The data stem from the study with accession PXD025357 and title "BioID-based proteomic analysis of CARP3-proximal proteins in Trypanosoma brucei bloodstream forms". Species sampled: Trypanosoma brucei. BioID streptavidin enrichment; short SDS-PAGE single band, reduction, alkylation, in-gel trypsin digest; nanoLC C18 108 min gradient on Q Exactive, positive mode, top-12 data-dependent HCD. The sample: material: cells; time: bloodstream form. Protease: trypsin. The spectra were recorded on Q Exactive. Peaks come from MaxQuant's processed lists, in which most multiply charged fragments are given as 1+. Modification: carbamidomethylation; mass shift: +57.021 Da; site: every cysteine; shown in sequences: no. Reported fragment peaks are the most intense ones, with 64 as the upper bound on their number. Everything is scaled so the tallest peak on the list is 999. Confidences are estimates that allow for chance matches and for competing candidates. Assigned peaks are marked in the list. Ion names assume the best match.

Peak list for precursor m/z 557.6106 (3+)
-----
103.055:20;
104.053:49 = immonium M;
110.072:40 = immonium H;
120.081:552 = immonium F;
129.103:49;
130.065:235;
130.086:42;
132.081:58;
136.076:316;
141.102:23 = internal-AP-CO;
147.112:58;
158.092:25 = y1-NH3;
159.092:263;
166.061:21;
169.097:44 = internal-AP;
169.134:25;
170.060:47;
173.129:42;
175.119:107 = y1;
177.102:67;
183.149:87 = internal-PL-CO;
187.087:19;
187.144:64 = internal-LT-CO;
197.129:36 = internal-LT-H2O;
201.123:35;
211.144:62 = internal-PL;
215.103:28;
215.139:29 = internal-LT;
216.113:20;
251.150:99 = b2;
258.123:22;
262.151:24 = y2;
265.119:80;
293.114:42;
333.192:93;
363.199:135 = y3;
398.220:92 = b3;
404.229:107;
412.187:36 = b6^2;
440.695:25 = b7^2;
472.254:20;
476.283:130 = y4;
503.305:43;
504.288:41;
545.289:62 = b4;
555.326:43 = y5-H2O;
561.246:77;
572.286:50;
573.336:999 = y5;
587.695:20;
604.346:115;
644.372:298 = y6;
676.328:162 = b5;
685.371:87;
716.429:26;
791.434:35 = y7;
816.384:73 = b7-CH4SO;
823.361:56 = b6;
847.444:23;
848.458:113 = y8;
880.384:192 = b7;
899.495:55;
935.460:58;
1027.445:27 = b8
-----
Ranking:
#1 LHFFMM(ox)GFAPLTSR	fairly confident, 95%
Chemical formula: C78H115N19O18S2; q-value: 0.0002; Protein match: Tubulin beta chain (TB927.1.2330, Q4GYY6); Taxon: Trypanosoma brucei